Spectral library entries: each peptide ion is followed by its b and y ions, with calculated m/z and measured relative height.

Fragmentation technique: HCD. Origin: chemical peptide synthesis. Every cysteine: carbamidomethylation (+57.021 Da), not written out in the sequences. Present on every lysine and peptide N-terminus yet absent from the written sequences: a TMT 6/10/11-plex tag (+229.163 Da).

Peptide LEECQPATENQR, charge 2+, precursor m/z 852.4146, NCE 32
889.43   100 (b5)
815.40   83 (y7)
1361.58   54 (y11)
472.30   51 (b2)
343.25   49 (b1)
601.34   43 (b3)
1232.53   42 (y10)
417.22   41 (y3)
1103.49   40 (y9)
761.37   32 (b4)
1057.52   31 (b7)
175.12   29 (y1)
1287.61   28 (b9)
943.46   19 (y8)
1529.71   19 (b11)
1158.57   14 (b8)
647.31   12 (y5)
1401.65   10 (b10)
303.18   9 (y2)
546.26   9 (y4)
718.35   8 (y6)
986.48   6 (b6)

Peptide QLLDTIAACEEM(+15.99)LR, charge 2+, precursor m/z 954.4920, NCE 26
699.42   100 (b4)
1209.56   72 (y10)
358.23   59 (b1)
471.31   42 (b2)
584.40   41 (b3)
913.56   38 (b6)
995.43   30 (y8)
984.59   24 (b7)
1437.67   24 (y12)
1550.76   21 (y13)
1324.59   20 (y11)
800.47   19 (b5)
1055.63   19 (b8)
175.12   18 (y1)
1344.70   14 (b10)
564.28   13 (y4)
924.39   13 (y7)
435.24   12 (y3)
853.35   9 (y6)
1473.75   9 (b11)
1108.51   8 (y9)
1733.87   8 (b13)
1215.66   7 (b9)
288.20   5 (y2)
693.32   5 (y5)

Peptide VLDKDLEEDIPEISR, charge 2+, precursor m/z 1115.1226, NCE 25
714.41   100 (y6)
1515.83   61 (b9)
836.95   45 (y12^2+)
1029.63   31 (b5)
1200.61   30 (y10)
601.33   27 (y5)
557.35   24 (b3)
1628.91   14 (b10)
958.48   11 (y8)
375.24   10 (y3)
829.44   9 (y7)
1271.76   9 (b7)
1672.90   9 (y12)
175.12   7 (y1)
329.24   6 (b1)
442.32   6 (b2)
951.01   5 (y14^2+)
1400.80   5 (b8)
262.15   3 (y2)
894.46   3 (y13^2+)
914.61   3 (b4)
1087.53   3 (y9)
1142.72   3 (b6)
1315.64   3 (y11)
1855.01   3 (b12)
984.55   2 (b13^2+)

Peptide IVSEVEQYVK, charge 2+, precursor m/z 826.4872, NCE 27
376.28   100 (y1)
343.25   85 (b1)
442.32   63 (b2)
475.34   43 (y2)
895.51   43 (y5)
1309.72   43 (y9)
658.40   40 (b4)
757.47   40 (b5)
1210.65   39 (y8)
766.47   38 (y4)
886.51   37 (b6)
1276.70   33 (b9)
638.41   32 (y3)
994.58   30 (y6)
1014.57   26 (b7)
1177.63   23 (b8)
529.35   18 (b3)
1123.62   11 (y7)